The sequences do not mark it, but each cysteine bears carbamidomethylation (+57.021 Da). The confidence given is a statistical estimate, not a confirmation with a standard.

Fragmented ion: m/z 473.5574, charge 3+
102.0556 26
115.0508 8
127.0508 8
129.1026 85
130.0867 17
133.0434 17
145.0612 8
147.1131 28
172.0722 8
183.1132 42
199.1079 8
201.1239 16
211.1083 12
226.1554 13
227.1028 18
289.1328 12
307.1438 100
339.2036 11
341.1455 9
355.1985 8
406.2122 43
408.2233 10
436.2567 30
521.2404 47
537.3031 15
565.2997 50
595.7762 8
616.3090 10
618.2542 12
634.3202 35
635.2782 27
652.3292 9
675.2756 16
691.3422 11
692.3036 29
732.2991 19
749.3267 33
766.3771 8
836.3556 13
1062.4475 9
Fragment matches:
y_1: 147.1131
y_2: 307.1438
y_3: 406.2122
y_4: 521.2404
y_5: 635.2782
y_6: 692.3036
y_7: 749.3267
y_8: 836.3556
y_10: 1062.4475
y_11^2: 595.7762
y_1-H2O: 129.1026
y_1-NH3: 130.0867
y_2-H2O: 289.1328
y_5-NH3: 618.2542
y_6-NH3: 675.2756
y_7-NH3: 732.2991
b_2-H2O: 211.1083
b_3-H2O: 339.2036
b_4-H2O: 436.2567
b_5-H2O: 565.2997
b_6-H2O: 652.3292
b_8-H2O: 766.3771
a_1: 102.0556
a_2: 201.1239
internal GG: 115.0508
internal SG-H2O: 127.0508
internal SG: 145.0612
internal GN: 172.0722
internal PE-CO: 199.1079
internal KP: 226.1554
internal PE: 227.1028
internal KPE: 355.1985
Imm-C(cam): 133.0434
Sequence: EVKPESGGNDVCK [confident, 99%]
Calculated monoisotopic mass: 1417.6507 Da
Mass error: -0.3 ppm
Share of listed intensity explained: 85%
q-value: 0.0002
From protein: 65 kDa invariant surface glycoprotein (10C8.460, Q587F0)
Residues: 231-243
Observed mass: 1417.650 Da

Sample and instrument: The sample derives from Trypanosoma brucei. Sample conditions: material: cells; time: bloodstream form. Cleaved with trypsin. Instrument used: Q Exactive. The software merged each recognised isotope cluster into one peak at charge 1.